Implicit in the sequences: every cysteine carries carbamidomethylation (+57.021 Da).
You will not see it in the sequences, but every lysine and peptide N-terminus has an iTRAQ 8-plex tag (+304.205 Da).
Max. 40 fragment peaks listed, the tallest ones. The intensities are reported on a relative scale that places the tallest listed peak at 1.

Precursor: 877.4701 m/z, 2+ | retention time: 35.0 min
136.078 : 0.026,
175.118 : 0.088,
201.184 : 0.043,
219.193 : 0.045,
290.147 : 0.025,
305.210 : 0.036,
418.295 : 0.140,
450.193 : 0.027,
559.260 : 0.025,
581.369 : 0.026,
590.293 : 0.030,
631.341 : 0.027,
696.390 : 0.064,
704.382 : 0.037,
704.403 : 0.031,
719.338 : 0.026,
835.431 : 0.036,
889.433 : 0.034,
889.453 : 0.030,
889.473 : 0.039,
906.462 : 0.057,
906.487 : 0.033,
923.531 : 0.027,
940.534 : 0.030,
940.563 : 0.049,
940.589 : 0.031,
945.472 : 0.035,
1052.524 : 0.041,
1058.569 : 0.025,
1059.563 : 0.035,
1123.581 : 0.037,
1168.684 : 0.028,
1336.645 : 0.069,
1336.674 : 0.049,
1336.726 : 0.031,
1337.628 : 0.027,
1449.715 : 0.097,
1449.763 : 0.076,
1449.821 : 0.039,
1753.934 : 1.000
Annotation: {"136.08": "Y immonium", "175.12": "y1", "290.15": "y2", "418.30": "b1", "581.37": "b2", "631.34": "y5", "696.39": "b3", "906.49": "b5-17", "923.53": "b5", "945.47": "y8", "1123.58": "b7", "1336.65": "y11", "1753.93": "precursor"}
Suggested sequence: LYDINAELVEDR
Confidence in the match: secure, 99%
Next best: nothing close
Chemical formula: C70[13C]7H124N19[15N]O26
Monoisotopic mass: 1752.9201 Da
Precursor error: +3.2 ppm
Matched intensity: 60%
Bonds covered: 8 of 11
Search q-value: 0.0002
Neutral mass: 1752.926 Da

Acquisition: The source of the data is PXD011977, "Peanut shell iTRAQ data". Sample: Arachis hypogaea. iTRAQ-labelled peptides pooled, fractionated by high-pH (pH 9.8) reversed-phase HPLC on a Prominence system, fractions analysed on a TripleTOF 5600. Peptides were generated by digestion with trypsin. Spectra were acquired on TripleTOF 5600.